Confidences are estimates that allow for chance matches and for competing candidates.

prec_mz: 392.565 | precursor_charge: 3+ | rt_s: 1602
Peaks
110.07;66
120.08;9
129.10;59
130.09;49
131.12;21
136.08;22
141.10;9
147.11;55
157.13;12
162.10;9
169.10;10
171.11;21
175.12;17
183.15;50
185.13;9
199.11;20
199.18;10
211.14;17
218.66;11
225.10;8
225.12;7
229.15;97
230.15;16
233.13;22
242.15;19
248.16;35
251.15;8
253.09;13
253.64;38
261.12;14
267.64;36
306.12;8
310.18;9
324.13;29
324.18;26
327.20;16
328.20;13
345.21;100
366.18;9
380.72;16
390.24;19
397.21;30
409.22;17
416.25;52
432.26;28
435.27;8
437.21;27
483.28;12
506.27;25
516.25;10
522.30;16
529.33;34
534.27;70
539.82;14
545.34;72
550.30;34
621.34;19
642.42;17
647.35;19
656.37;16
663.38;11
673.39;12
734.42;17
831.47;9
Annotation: 345.21 is y3; 534.27 is b5; 110.07 is imm. H; 129.10 is y1-18; 147.11 is y1; 416.25 is y4; 183.15 is a2; 130.09 is y1-17; 267.64 is b5^2+; 248.16 is y2; 529.33 is y5; 397.21 is b4; 324.13 is internal-ADH; 437.21 is internal-LADH; 324.18 is b6^2+; 506.27 is a5; 171.11 is internal-PT-28; 199.11 is internal-PT; 390.24 is y7^2+; 647.35 is b6; 211.14 is b2; 642.42 is y6; 327.20 is y3-18; 380.72 is b7^2+; 230.15 is y2-18; 539.82 is y10^2+; 253.09 is internal-DH; 157.13 is internal-LA-28; 483.28 is y9^2+; 516.25 is b5-18; 169.10 is internal-AP; 366.18 is internal-DHL; 831.47 is b8; 141.10 is internal-AP-28; 185.13 is internal-LA; 251.15 is internal-HL; 225.10 is internal-DH-28; 435.27 is internal-HLLA
Proposed sequence: PLADHLLAPTK
Match confidence: very likely
Chemical formula: C54H90N14O15 | Theoretical neutral mass: 1174.6710 Da | Backbone bonds with an ion: 9 of 10 | Stretches of unproven order: A3-D4

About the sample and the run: Digested with trypsin. Instrument | Q Exactive.